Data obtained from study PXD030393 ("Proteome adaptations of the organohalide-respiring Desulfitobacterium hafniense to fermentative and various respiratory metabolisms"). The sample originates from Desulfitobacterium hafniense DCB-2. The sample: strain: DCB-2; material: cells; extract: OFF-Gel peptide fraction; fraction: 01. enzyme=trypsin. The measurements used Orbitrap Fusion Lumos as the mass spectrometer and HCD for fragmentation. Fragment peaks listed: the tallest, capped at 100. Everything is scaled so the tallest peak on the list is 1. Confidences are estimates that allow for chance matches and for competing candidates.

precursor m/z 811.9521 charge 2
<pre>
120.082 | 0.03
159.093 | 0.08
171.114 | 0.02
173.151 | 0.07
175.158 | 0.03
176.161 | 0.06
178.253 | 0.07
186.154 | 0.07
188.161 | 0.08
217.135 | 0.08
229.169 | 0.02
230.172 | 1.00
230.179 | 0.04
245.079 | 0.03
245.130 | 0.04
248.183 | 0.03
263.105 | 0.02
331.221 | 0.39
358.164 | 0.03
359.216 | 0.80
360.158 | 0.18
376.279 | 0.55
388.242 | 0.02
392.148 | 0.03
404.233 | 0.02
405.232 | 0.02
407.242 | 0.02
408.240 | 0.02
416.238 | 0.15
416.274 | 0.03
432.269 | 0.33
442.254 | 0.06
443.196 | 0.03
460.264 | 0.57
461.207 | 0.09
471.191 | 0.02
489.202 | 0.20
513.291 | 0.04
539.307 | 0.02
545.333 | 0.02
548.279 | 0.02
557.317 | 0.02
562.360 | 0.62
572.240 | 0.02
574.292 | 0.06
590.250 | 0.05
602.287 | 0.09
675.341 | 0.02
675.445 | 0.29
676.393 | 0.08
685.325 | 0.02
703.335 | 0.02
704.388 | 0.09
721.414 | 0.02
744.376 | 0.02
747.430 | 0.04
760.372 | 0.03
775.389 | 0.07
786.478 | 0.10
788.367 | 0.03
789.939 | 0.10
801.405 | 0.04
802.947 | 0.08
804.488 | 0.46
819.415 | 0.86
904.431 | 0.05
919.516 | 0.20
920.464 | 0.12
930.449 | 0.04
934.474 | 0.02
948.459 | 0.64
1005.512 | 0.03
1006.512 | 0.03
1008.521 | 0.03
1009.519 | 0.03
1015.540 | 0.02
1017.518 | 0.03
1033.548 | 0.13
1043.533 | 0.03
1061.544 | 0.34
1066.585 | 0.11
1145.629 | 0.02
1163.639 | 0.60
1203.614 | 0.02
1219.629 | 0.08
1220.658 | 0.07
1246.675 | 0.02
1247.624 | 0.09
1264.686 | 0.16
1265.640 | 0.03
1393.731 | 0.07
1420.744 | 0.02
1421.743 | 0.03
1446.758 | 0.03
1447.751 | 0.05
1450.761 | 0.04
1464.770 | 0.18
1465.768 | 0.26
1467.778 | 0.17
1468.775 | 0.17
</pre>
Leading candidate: (tmt)-ETPFDELWK(tmt)
Estimated confidence: very high, 99%
Precursor error: +8.6 ppm
Ions assigned:
imm F: 120.082
imm W: 159.093
internal PF-CO: 217.135
whole tag: 230.172
internal DE: 245.079
internal PF: 245.130
internal FD: 263.105
a1: 331.221
internal DEL: 358.164
b1: 359.216
internal PFD: 360.158
y1: 376.279
internal FDE: 392.148
a2: 432.269
b2-H2O: 442.254
b2: 460.264
internal TPFD: 461.207
internal PFDE: 489.202
b3-H2O: 539.307
y2-NH3: 545.333
b3: 557.317
y2: 562.360
internal PFDEL: 602.287
y3: 675.445
a4: 676.393
b4: 704.388
y4-H2O: 786.478
internal PFDELW: 788.367
b5-H2O: 801.405
p-H2O^2: 802.947
y4: 804.488
b5: 819.415
y5: 919.516
a6: 920.464
b6-H2O: 930.449
b6: 948.459
a7: 1033.548
b7-H2O: 1043.533
b7: 1061.544
y6: 1066.585
y7-H2O: 1145.629
y7: 1163.639
a8: 1219.629
y8-H2O: 1246.675
b8: 1247.624
y8: 1264.686